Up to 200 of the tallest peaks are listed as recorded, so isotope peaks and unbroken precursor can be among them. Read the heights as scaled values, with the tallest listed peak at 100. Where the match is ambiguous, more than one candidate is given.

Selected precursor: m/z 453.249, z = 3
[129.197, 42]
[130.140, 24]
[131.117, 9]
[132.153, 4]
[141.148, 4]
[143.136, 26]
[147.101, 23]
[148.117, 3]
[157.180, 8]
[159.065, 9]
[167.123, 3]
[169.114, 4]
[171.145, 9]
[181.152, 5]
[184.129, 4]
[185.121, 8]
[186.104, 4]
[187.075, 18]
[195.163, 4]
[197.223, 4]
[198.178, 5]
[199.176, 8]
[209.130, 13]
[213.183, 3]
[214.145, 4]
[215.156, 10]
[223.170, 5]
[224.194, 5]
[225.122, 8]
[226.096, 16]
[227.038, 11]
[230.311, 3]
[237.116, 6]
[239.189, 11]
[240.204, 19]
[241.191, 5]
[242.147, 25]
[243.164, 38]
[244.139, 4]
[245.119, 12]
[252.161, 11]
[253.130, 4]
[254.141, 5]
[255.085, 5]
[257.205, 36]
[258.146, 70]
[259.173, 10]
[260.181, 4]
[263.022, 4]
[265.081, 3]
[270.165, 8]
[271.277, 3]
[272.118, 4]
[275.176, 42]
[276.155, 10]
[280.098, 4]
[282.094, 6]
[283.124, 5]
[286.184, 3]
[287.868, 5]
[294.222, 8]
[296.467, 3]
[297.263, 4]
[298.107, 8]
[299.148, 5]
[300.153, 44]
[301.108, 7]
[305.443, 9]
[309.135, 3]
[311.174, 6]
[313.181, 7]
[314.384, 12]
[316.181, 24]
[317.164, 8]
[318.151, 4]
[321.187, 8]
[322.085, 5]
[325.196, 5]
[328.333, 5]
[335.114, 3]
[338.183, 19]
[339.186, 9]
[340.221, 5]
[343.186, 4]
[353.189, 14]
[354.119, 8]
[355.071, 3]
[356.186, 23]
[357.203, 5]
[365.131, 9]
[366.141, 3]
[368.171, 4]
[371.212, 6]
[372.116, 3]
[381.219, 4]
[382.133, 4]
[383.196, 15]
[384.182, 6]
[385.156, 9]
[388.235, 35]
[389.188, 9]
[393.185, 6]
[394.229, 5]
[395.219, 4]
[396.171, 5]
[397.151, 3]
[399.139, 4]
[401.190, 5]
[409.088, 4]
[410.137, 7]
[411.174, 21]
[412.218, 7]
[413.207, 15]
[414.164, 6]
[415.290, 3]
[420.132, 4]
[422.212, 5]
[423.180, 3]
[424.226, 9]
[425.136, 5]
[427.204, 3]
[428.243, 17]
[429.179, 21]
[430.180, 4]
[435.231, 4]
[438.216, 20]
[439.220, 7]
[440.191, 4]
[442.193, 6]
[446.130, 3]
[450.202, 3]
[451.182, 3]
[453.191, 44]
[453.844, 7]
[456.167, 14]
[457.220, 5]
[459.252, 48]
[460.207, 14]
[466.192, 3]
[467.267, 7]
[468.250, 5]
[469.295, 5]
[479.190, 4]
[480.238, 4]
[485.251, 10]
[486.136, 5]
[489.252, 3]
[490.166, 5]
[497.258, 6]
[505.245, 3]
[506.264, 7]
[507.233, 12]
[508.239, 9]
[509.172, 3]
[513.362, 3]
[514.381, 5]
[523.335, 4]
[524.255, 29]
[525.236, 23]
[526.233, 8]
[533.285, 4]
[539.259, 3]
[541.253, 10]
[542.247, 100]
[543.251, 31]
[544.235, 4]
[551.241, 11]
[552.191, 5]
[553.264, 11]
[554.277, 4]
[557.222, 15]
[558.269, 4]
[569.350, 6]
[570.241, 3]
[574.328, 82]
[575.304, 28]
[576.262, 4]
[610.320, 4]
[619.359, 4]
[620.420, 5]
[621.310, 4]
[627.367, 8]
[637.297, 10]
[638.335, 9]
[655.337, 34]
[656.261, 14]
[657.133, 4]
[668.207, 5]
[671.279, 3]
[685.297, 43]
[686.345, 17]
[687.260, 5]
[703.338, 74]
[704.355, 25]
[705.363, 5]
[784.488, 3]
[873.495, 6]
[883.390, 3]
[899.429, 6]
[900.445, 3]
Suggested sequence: unknown

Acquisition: Sample organism: Plasmodium berghei anka. Experimental condition: strain: ANKA.